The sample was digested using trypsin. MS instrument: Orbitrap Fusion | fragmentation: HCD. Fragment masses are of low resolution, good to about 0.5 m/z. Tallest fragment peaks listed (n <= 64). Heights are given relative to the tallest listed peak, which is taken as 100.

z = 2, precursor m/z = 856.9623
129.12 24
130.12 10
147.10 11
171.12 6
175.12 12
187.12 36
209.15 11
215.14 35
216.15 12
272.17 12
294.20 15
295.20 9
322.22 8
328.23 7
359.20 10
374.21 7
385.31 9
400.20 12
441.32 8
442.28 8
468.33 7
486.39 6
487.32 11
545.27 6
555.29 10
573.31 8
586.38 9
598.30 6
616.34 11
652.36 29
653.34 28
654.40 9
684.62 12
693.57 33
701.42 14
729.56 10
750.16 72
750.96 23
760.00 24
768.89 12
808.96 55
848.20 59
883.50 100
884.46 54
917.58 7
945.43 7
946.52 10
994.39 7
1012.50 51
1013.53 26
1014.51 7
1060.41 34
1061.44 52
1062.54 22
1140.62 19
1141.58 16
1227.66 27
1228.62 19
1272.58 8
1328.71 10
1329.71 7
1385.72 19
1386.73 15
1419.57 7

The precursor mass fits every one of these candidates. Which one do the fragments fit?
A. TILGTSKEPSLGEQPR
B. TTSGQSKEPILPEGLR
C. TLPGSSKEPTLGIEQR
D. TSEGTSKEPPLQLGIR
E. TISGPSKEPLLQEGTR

A, i.e. TILGTSKEPSLGEQPR. Counting the matched b and y ions gives 20 for A, 2 for B, 5 for C, 5 for D and 4 for E.

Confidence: very strong, 99%
Fragment assignments: 175.12: y1; 187.12: a2; 215.14: b2; 272.17: y2; 328.23: b3; 385.31: b4; 400.20: y3; 468.33: b5-H2O; 486.39: b5; 545.27: a6; 555.29: b6-H2O; 573.31: b6; 586.38: y5; 693.57: y13++; 701.42: b7; 750.16: y14++; 848.20: precursor-H2O++; 883.50: y8; 884.46: y8 13C; 994.39: y9-H2O; 1012.50: y9; 1013.53: y9 13C; 1014.51: b10; 1140.62: y10; 1141.58: y10 13C; 1227.66: y11; 1228.62: y11 13C; 1328.71: y12; 1329.71: y12 13C; 1385.72: y13; 1386.73: y13 13C